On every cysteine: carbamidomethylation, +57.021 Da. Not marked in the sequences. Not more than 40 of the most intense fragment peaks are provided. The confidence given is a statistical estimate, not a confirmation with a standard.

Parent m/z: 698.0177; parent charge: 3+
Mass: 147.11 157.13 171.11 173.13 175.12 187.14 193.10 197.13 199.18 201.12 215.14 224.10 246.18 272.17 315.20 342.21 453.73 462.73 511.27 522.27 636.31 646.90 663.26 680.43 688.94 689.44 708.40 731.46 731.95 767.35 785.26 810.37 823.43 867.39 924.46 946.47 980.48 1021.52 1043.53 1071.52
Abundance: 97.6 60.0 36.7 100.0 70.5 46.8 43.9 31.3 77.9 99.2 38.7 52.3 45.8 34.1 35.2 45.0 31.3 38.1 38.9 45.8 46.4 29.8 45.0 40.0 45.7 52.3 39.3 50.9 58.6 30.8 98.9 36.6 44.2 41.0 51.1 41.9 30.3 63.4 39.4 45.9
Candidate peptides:
1. VTIDDRHSFPTN(deam)SFDIVK: 0.80
Neutral mass: 2091.031 Da
Interpreted peaks: {"147.11": "y1", "246.18": "y2", "708.40": "y6", "823.43": "y7", "1021.52": "y9", "511.27": "y9²⁺", "946.47": "y16²⁺", "201.12": "b2", "924.46": "b8", "462.73": "b8²⁺", "1071.52": "b9", "867.39": "b15²⁺", "453.73": "b8-H2O²⁺", "173.13": "a2", "1043.53": "a9"}

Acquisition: Organisms in this study: Caenorhabditis elegans and Homo sapiens. The proteins were cleaved with trypsin. Instrument: Q Exactive HF; fragmentation: HCD.